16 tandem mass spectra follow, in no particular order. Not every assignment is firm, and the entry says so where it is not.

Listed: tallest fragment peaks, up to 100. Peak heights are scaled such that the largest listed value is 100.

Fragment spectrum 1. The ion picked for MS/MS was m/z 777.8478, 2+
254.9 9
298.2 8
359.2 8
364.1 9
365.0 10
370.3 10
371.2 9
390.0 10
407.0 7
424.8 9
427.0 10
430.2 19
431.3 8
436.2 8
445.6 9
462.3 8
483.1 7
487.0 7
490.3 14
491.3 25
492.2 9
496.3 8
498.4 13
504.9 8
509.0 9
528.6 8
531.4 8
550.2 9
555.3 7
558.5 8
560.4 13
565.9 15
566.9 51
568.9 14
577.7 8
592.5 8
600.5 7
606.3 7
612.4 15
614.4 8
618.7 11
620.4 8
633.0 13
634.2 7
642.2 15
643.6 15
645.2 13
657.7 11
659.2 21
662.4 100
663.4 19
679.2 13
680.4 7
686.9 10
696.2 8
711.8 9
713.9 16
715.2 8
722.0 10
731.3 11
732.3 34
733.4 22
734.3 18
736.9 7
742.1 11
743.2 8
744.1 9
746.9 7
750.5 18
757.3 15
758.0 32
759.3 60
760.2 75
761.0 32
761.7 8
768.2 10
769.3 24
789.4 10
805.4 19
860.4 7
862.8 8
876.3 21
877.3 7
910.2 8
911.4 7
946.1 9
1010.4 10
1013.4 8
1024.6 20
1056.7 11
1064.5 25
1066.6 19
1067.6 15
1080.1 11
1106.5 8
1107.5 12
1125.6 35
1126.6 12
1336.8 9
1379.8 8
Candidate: VM[+15.9949]PFSTAC[+57.0215]NTPLSN [more likely than not]
Fragment matches: 1125.6 b10 | 732.3 b7-H2O | 491.3 b4 | 1064.5 y10 | 876.3 y8 | 1024.6 b9 | 430.2 y4 | 805.4 y7 | 750.5 b7 | 645.2 y6 | 560.4 b5-H2O | 679.2 b6 | 1107.5 b10-H2O | 1126.6 b10 iso1 | 492.2 b4 iso1 | 531.4 y5 | 910.2 b8 | 431.3 y4 iso1 | 877.3 y8 iso1

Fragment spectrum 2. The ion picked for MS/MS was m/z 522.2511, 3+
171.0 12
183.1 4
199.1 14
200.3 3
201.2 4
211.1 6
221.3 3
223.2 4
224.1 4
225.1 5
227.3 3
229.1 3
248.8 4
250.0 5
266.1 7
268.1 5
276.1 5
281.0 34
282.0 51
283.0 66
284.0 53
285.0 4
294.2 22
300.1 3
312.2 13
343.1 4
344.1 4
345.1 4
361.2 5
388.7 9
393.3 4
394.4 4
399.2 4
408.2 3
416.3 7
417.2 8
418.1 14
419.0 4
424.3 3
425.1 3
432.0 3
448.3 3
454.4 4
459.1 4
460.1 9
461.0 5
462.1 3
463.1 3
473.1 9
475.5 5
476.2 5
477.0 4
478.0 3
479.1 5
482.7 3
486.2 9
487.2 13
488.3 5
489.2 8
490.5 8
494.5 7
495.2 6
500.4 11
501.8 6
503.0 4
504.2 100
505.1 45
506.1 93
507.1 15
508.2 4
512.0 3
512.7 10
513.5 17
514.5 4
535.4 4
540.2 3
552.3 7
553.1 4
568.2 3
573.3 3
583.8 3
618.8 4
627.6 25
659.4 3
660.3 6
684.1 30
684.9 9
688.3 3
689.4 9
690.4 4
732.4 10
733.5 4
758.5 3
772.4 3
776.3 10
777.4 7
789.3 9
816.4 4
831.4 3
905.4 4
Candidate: TPLSNFESHQNYK [almost certain]
Formula: C69H101N19O23
Calculated monoisotopic mass: 1563.7318 Da
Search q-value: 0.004
Source protein: Isoleucine--tRNA ligase, cytoplasmic (IARS1, P41252)
Fragment matches: 684.1 y11(2+) | 627.6 y10(2+) | 294.2 b3-H2O | 199.1 b2 | 312.2 b3 | 171.0 a2 | 732.4 y12(2+) | 776.3 y6 | 388.7 y6(2+) | 789.3 b7 | 689.4 y5 | 552.3 y4 | 660.3 b6 | 905.4 y7 | 690.4 y5 iso1 | 399.2 b4 | 583.8 y9(2+)

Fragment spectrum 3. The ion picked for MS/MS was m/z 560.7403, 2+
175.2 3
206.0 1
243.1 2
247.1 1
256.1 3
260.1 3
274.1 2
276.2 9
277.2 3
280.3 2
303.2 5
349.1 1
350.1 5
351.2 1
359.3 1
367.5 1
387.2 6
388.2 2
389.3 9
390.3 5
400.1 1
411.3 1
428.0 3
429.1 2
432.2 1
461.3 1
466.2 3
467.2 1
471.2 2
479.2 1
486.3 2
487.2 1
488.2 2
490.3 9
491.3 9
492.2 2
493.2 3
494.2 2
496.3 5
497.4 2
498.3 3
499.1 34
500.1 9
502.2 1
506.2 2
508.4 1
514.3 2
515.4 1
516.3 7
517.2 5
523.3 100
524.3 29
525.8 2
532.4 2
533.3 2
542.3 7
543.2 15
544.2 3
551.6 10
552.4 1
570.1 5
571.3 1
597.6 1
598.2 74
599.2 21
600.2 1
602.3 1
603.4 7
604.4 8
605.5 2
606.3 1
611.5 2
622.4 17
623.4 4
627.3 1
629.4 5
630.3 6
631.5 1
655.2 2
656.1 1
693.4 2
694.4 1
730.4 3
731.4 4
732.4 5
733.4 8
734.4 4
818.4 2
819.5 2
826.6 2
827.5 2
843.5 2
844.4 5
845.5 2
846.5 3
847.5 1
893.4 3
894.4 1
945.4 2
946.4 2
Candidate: C[+47.9847]EFAVGYQR [highly likely]
Formula: C47H69N13O17S
Calculated monoisotopic mass: 1119.4655 Da
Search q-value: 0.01
Source protein: Leucine--tRNA ligase, cytoplasmic (LARS1, Q9P2J5)
Fragment matches: 523.3 y4 | 598.2 b5 | 499.1 b4 | 524.3 y4 iso1 | 599.2 b5 iso1 | 622.4 y5 | 551.6 prec-H2O(2+) | 500.1 b4 iso1 | 604.4 y5-H2O | 303.2 y2 | 623.4 y5 iso1 | 175.2 y1 | 466.2 y3 | 605.5 y5-H2O iso1 | 818.4 b7 | 467.2 y3 iso1

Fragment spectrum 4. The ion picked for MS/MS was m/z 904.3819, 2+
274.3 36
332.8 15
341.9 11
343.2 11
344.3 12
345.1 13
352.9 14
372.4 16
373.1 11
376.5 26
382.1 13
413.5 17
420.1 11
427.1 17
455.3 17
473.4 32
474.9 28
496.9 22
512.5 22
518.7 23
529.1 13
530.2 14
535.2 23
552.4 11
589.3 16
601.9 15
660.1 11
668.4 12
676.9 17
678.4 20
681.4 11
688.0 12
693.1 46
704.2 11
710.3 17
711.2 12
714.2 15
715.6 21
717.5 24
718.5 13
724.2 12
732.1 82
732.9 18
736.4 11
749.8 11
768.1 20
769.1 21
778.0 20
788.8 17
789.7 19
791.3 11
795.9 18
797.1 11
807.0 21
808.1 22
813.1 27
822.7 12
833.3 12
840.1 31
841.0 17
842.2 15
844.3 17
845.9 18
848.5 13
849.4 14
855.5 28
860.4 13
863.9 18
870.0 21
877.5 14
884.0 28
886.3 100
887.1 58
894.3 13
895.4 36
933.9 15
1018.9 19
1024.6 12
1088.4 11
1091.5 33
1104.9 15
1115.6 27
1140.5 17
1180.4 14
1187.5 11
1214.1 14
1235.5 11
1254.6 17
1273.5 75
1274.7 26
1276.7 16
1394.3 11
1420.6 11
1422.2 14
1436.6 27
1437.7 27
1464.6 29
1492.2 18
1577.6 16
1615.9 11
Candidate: SGQVYSFGC[+47.9847]NDEGALGR [more likely than not]
Fragment matches: 1273.5 y12 | 895.4 prec-H2O(2+) | 1091.5 b10 | 473.4 y5 | 1437.7 y13 iso1 | 1436.6 y13 | 1274.7 y12 iso1 | 717.5 y7 | 535.2 b5 | 455.3 y5-H2O | 372.4 b4 | 718.5 y7 iso1 | 345.1 y3 | 344.3 a4

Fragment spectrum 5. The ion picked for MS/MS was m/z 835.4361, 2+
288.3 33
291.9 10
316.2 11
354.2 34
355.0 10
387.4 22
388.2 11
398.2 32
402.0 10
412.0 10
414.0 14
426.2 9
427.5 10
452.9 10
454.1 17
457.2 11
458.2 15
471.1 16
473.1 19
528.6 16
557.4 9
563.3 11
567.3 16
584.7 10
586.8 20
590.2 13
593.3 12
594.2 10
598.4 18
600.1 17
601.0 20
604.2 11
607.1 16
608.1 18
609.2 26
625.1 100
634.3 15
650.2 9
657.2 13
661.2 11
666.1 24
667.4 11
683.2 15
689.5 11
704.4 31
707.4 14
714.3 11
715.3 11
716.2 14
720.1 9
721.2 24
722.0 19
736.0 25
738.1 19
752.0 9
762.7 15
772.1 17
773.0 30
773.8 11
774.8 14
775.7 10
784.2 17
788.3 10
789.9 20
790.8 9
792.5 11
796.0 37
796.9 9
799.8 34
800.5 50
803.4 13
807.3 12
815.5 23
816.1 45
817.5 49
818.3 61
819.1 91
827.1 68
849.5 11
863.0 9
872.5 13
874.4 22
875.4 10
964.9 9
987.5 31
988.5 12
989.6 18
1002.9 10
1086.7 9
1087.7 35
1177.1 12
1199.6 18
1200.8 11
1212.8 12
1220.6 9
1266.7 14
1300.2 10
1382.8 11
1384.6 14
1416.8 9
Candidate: QENVLVIC[+47.9847]HQAVLR [more likely than not]
Fragment matches: 354.2 b3-H2O | 288.3 y2 | 987.5 y8 | 874.4 y7 | 387.4 y3 | 1199.6 y10 | 471.1 b4 | 567.3 b5-NH3 | 458.2 y4 | 988.5 y8 iso1 | 1382.8 b12 | 875.4 y7 iso1 | 1086.7 y9

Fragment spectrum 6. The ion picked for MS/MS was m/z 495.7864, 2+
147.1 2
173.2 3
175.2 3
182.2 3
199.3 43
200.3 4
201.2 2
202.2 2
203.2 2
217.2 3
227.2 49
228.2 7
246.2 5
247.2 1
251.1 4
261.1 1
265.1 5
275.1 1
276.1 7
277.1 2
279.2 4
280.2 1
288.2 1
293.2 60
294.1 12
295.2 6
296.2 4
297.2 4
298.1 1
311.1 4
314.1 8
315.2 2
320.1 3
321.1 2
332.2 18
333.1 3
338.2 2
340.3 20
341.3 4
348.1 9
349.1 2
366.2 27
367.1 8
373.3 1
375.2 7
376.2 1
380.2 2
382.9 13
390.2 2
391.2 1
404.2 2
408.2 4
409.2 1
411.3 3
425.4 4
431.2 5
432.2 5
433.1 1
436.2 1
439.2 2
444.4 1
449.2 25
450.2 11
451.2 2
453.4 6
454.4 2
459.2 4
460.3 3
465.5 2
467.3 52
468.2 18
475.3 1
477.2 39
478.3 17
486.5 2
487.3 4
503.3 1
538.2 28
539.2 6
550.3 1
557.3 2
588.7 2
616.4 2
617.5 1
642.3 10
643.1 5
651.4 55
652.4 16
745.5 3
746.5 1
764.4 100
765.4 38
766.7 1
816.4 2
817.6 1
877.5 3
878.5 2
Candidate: LLILM[+31.9898]EAR [highly likely]
Formula: C43H79N11O13S
Calculated monoisotopic mass: 989.5580 Da
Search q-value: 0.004
Source protein: Isoleucine--tRNA ligase, cytoplasmic (IARS1, P41252)
Fragment matches: 764.4 y6 | 651.4 y5 | 227.2 b2 | 199.3 a2 | 765.4 y6 iso1 | 538.2 y4 | 340.3 b3 | 652.4 y5 iso1 | 382.9 y6(2+) | 375.2 y3 | 539.2 y4 iso1 | 453.4 b4 | 246.2 y2 | 425.4 a4 | 175.2 y1 | 745.5 b6 | 877.5 y7 | 816.4 b7 | 616.4 b5 | 878.5 y7 iso1 | 454.4 b4 iso1 | 817.6 b7 iso1 | 376.2 y3 iso1 | 617.5 b5 iso1

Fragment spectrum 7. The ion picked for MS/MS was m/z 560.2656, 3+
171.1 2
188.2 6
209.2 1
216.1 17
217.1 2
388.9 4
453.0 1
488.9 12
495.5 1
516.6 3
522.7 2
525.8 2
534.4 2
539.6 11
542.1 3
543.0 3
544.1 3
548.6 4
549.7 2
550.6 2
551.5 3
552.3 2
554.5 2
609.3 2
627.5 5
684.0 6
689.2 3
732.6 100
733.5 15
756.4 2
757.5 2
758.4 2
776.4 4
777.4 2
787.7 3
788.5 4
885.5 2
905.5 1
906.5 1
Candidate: NTPLSNFESHQNYK [almost certain]
Formula: C73H107N21O25
Calculated monoisotopic mass: 1677.7747 Da
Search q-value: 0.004
Source protein: Isoleucine--tRNA ligase, cytoplasmic (IARS1, P41252)
Fragment matches: 732.6 y12(2+) | 216.1 b2 | 488.9 y12(3+) | 188.2 a2 | 684.0 y11(2+) | 776.4 y6 | 388.9 y6(2+) | 689.2 y5 | 777.4 y6 iso1 | 885.5 b8-H2O | 609.3 b6-H2O | 554.5 prec-H2O(3+) | 905.5 y7

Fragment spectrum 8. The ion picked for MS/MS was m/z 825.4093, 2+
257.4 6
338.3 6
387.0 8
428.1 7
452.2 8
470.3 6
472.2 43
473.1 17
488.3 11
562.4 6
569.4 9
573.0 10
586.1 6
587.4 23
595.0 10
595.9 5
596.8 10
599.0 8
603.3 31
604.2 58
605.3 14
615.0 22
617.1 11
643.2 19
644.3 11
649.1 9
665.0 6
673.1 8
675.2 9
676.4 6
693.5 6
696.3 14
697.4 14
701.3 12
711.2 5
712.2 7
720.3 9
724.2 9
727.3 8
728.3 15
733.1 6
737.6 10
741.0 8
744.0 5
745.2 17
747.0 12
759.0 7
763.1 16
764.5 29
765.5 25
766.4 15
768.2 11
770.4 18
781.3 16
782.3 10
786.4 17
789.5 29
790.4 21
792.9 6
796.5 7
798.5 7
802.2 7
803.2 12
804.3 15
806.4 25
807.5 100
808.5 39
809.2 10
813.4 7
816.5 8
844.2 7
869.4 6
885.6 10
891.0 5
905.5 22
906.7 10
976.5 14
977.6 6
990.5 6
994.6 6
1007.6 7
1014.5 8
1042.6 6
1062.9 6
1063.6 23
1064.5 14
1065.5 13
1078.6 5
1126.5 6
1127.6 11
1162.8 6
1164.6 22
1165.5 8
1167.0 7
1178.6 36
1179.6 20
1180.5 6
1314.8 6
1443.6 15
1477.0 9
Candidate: VTADVTSAVM[+31.9898]GNPVTR [highly likely]
Formula: C67H116N20O26S
Calculated monoisotopic mass: 1648.8090 Da
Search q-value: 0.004
Source protein: SCY1-like protein 2 (SCYL2, Q6P3W7)
Fragment matches: 472.2 y4 | 1178.6 b12 | 806.4 y7 | 1063.6 y10 | 587.4 b6 | 1164.6 y11 | 905.5 y8 | 1179.6 b12 iso1 | 473.1 y4 iso1 | 976.5 y9 | 906.7 y8 iso1 | 569.4 b6-H2O or y5-NH3 | 1165.5 y11 iso1 | 727.3 b8-H2O | 1007.6 b10 | 990.5 b10-NH3 | 977.6 y9 iso1

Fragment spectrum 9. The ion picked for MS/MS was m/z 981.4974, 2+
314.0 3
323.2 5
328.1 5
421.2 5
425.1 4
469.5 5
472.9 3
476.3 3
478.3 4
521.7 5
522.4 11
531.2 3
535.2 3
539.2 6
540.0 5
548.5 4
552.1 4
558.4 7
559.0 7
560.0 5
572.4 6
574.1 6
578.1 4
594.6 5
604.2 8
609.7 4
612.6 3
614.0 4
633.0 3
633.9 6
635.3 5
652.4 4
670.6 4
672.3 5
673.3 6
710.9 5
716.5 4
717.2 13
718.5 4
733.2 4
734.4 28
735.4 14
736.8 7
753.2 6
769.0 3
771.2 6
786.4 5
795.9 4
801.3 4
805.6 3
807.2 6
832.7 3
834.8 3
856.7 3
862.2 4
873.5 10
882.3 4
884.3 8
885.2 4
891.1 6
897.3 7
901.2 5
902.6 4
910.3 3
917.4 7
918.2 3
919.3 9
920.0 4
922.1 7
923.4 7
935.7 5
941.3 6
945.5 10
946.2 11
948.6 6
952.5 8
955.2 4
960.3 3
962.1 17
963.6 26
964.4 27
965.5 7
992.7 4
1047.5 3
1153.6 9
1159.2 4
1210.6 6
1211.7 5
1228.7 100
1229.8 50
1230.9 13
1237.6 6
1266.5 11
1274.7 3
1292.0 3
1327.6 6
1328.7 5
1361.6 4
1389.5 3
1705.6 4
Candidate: KKC[+47.9847]NLVPTDEITVYYK [highly likely]
Formula: C87H140N20O29S
Calculated monoisotopic mass: 1960.9816 Da
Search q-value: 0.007
Source protein: Isoleucine--tRNA ligase, cytoplasmic (IARS1, P41252)
Fragment matches: 1228.7 y10 | 1229.8 y10 iso1 | 734.4 b6 | 735.4 b6 iso1 | 717.2 b6-NH3 | 522.4 b4 | 1327.6 y11 | 673.3 y5 | 1210.6 y10-H2O | 572.4 y4 | 635.3 b5 | 786.4 y6 | 1328.7 y11 iso1 | 716.5 b6-H2O | 1047.5 b9

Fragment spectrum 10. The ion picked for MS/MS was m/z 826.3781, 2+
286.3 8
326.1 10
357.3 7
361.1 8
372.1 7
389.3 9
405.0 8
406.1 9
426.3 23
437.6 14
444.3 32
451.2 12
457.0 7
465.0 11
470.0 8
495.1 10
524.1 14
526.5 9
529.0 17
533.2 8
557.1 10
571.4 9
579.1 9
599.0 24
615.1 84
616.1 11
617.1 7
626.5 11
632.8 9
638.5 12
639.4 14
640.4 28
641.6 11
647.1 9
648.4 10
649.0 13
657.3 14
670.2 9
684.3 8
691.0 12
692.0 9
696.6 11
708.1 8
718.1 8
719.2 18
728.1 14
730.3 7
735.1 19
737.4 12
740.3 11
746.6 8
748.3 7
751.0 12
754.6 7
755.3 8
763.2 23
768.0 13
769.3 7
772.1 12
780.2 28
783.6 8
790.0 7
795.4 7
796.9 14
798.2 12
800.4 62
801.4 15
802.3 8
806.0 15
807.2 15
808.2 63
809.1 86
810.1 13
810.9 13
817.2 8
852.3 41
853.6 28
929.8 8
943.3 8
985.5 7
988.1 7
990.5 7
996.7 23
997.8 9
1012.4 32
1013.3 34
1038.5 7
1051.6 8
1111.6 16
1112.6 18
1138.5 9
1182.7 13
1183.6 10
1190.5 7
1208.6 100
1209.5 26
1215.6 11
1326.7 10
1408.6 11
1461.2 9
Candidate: KDSLPVC[+57.0215]PVDASGC[+57.0215]F [almost certain]
Formula: C70H110N18O24S2
Calculated monoisotopic mass: 1650.7382 Da
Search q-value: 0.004
Source protein: Isoleucine--tRNA ligase, cytoplasmic (IARS1, P41252)
Fragment matches: 1208.6 y11 | 800.4 b7 | 852.3 y8 | 444.3 b4 | 1012.4 y9 | 640.4 b6 | 1209.5 y11 iso1 | 996.7 b9 | 426.3 b4-H2O | 1111.6 b10 | 801.4 b7 iso1 | 1182.7 b11 | 737.4 y7-H2O | 1408.6 y13 | 326.1 y2 | 1183.6 b11 iso1 | 1326.7 b13 | 997.8 b9 iso1 | 755.3 y7 | 783.6 b7-NH3 | 1190.5 y11-H2O

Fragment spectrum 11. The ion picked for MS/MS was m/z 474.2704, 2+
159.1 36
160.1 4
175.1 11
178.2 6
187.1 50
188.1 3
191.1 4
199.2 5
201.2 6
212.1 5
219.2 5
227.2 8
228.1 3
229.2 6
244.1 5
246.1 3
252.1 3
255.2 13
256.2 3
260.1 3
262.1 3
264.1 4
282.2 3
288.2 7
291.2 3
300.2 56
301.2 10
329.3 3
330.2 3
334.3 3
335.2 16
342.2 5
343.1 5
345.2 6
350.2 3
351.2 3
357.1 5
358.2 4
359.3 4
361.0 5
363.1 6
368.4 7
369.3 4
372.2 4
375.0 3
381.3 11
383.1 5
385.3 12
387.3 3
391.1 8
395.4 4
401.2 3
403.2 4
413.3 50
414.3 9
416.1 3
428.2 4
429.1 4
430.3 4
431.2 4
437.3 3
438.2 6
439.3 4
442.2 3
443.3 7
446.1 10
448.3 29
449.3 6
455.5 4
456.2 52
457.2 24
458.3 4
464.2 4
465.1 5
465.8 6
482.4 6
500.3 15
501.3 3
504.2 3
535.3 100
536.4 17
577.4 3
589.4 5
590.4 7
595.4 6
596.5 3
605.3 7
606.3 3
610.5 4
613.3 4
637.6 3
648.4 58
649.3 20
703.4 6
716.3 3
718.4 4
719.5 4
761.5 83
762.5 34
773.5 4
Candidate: SVLLSLC[+57.0215]R [almost certain]
Formula: C40H74N12O12S
Calculated monoisotopic mass: 946.5270 Da
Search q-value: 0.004
Source protein: Isoleucine--tRNA ligase, cytoplasmic (IARS1, P41252)
Fragment matches: 535.3 y4 | 761.5 y6 | 648.4 y5 | 300.2 b3 | 187.1 b2 | 413.3 b4 | 159.1 a2 | 762.5 y6 iso1 | 448.3 y3 | 649.3 y5 iso1 | 536.4 y4 iso1 | 335.2 y2 | 500.3 b5 | 385.3 a4 | 381.3 y6(2+) | 175.1 y1 | 414.3 b4 iso1 | 449.3 y3 iso1 | 595.4 b6-H2O | 613.3 b6 | 773.5 b7 | 501.3 b5 iso1 | 596.5 b6-H2O iso1

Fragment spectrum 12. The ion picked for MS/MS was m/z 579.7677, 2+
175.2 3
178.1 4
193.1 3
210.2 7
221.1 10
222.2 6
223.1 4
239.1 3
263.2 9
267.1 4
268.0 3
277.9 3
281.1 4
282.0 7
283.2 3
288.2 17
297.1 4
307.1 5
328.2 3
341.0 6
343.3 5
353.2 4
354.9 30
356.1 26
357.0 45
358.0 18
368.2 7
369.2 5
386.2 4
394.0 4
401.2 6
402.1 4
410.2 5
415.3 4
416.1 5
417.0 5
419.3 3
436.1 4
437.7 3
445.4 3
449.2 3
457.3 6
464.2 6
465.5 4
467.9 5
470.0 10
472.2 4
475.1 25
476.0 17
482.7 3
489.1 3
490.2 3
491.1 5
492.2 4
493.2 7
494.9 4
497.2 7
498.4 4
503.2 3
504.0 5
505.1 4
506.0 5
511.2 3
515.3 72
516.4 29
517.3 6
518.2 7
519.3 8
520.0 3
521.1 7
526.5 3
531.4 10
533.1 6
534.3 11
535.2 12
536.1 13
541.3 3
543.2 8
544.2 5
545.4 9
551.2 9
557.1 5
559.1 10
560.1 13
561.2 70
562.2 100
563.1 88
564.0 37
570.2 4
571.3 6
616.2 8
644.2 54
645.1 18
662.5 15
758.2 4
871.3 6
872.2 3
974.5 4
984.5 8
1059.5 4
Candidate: VC[+47.9847]MDFNIIR [highly likely]
Formula: C48H79N13O16S2
Calculated monoisotopic mass: 1157.5209 Da
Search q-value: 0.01
Source protein: Isoleucine--tRNA ligase, cytoplasmic (IARS1, P41252)
Fragment matches: 515.3 y4 | 644.2 b5 | 516.4 y4 iso1 | 645.1 b5 iso1 | 288.2 y2 | 662.5 y5 | 984.5 b8 | 497.2 b4 | 871.3 b7 | 758.2 b6 | 1059.5 y8 | 872.2 b7 iso1 | 175.2 y1

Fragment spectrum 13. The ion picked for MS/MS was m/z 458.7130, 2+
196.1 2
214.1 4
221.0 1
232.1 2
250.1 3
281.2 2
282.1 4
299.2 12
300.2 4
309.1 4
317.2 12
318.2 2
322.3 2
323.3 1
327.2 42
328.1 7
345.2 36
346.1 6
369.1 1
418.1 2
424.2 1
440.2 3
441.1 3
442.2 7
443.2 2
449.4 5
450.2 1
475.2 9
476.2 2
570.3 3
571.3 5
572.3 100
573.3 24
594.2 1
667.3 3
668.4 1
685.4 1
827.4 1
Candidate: GSSLPGPAC[+57.0215]A [almost certain]
Formula: C37H61N11O14S
Calculated monoisotopic mass: 915.4120 Da
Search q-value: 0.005
Source protein: Isoleucine--tRNA ligase, cytoplasmic (IARS1, P41252)
Fragment matches: 572.3 y6 | 327.2 b4-H2O | 345.2 b4 | 573.3 y6 iso1 | 317.2 a4 | 475.2 y5 | 442.2 b5 | 214.1 b3-H2O | 667.3 b8 | 250.1 y2 | 443.2 b5 iso1 | 476.2 y5 iso1 | 418.1 y4 | 424.2 b5-H2O | 668.4 b8 iso1

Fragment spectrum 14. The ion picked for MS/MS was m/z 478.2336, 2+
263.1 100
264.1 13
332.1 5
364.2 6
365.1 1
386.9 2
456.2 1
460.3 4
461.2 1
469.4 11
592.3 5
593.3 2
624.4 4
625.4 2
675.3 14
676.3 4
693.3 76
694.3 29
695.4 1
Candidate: LM[+15.9949]APYTPF [almost certain]
Formula: C46H66N8O12S
Calculated monoisotopic mass: 954.4521 Da
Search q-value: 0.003
Source protein: Isoleucine--tRNA ligase, cytoplasmic (IARS1, P41252)
Fragment matches: 263.1 y2 | 693.3 b6 | 694.3 b6 iso1 | 675.3 b6-H2O | 469.4 prec-H2O(2+) | 364.2 y3 | 332.1 b3 | 592.3 b5 | 624.4 y5 | 625.4 y5 iso1 | 593.3 b5 iso1 | 365.1 y3 iso1

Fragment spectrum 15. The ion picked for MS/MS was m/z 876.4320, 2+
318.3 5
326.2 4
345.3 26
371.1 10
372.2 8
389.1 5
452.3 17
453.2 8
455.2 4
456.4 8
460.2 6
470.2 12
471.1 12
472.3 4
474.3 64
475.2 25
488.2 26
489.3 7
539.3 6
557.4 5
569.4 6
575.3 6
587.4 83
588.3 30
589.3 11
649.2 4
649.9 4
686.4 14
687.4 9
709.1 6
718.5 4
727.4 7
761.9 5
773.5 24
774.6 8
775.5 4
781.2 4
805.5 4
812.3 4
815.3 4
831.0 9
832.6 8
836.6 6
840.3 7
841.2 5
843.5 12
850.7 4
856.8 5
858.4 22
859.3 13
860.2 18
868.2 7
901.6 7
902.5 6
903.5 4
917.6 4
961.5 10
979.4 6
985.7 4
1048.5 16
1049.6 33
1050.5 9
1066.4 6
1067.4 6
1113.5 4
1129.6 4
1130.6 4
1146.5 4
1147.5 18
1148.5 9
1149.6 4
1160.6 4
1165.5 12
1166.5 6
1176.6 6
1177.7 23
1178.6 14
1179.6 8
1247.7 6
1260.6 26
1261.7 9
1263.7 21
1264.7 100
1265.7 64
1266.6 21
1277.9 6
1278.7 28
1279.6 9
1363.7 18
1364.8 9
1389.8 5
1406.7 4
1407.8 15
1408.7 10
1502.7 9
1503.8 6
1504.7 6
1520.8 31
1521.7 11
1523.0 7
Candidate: TESAVSQM[+15.9949]Q[+0.9840]SVIELGR [highly likely] / TESAVSQ[+0.9840]M[+15.9949]QSVIELGR [less likely]
Formula: C71H122N20O29S
Calculated monoisotopic mass: 1750.8407 Da
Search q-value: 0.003
Source protein: Isoleucine--tRNA ligase, cytoplasmic (IARS1, P41252)
Fragment matches (top candidate): 1264.7 y11 | 587.4 y5 | 1265.7 y11 iso1 | 474.3 y4 | 1049.6 y9 | 1520.8 b14 | 588.3 y5 iso1 | 1278.7 b12 | 488.2 b5 | 1260.6 b12-H2O | 345.3 y3 | 475.2 y4 iso1 | 773.5 y7 | 1177.7 y10 | 1147.5 b11-H2O | 1363.7 y12 | 1048.5 b10-H2O | 1407.8 b13 | 686.4 b7-NH3 | 1178.6 y10 iso1 | 1165.5 b11 | 470.2 b5-H2O | 1521.7 b14 iso1 | 1408.7 b13 iso1 | 371.1 b4-H2O | 961.5 b9-H2O | 1261.7 b12-H2O iso1 | 1050.5 y9 iso1 | 1502.7 b14-H2O | 1279.6 b12 iso1 | 1364.8 y12 iso1 | 456.4 y4-H2O | 774.6 y7 iso1 | 489.3 b5 iso1 | 979.4 b9 | 1247.7 y11-NH3 | 569.4 y5-H2O | 1166.5 b11 iso1 | 575.3 b6 | 460.2 a5 | 1066.4 b10 | 318.3 b3 | 557.4 b6-H2O | 1389.8 b13-H2O | 389.1 b4 | 1160.6 y10-NH3

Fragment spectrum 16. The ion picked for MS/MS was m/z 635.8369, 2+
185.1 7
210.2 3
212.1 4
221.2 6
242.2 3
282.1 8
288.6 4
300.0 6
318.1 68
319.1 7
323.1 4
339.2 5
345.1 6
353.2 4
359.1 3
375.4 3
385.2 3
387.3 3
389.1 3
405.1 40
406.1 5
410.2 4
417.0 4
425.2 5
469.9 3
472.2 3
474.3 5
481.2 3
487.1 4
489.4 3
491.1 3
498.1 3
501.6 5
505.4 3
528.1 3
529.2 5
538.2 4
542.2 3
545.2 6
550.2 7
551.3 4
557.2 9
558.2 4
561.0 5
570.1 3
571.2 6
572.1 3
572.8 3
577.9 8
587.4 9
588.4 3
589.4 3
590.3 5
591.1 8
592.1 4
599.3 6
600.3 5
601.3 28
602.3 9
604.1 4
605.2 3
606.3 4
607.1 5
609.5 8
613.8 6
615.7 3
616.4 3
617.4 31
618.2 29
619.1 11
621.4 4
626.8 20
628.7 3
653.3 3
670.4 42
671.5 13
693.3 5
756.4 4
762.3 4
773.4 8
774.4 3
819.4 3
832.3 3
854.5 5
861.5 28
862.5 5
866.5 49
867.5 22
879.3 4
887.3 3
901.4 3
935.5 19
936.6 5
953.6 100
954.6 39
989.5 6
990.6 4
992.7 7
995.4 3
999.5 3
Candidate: APLKPYPVSPSD [almost certain]
Formula: C59H91N13O18
Calculated monoisotopic mass: 1269.6605 Da
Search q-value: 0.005
Source protein: Isoleucine--tRNA ligase, cytoplasmic (IARS1, P41252)
Fragment matches: 953.6 b9 | 318.1 y3 | 866.5 b8 | 670.4 b6 | 405.1 y4 | 954.6 b9 iso1 | 601.3 y6 | 861.5 y8 | 867.5 b8 iso1 | 626.8 prec-H2O(2+) | 935.5 b9-H2O | 671.5 b6 iso1 | 602.3 y6 iso1 | 282.1 b3 | 989.5 y9 | 862.5 y8 iso1 | 406.1 y4 iso1 | 990.6 y9 iso1 | 410.2 b4 | 489.4 b5-H2O

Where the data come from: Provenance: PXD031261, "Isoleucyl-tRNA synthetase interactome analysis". Derived from Homo sapiens. The sample: strain: HEK293T; material: cells; extract: anti-Flag affinity purification eluate, in-gel tryptic digest. The protease here was trypsin. Run on Orbitrap Fusion Lumos, fragmented with CID. Fragment tolerance: 0.5 m/z.